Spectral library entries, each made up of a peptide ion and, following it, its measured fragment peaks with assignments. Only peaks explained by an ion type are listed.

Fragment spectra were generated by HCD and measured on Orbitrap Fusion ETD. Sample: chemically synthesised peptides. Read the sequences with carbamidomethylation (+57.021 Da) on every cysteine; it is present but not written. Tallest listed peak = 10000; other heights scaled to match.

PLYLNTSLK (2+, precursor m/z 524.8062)
129.102 = 384 [y1-H2O+],
130.086 = 312 [y1-NH3+],
136.076 = 306 [imm. Y],
147.113 = 710 [y1+],
183.149 = 6323 [a2+],
211.144 = 3511 [b2+],
216.097 = 138 [int. NT],
249.160 = 292 [int. LY-CO],
260.197 = 428 [y2+],
277.154 = 264 [int. LY],
347.229 = 413 [y3+],
374.207 = 932 [b3+],
391.197 = 133 [int. YLN],
448.275 = 537 [y4+],
487.288 = 216 [b4+],
492.246 = 114 [int. YLNT],
545.298 = 146 [y5-NH3+],
562.321 = 1385 [y5+],
601.339 = 101 [b5+],
675.404 = 2341 [y6+],
684.373 = 164 [b6-H2O+],
771.404 = 105 [b7-H2O+],
789.413 = 136 [b7+],
838.466 = 10000 [y7+],
951.550 = 3914 [y8+]
ID confidence: very strong, 99%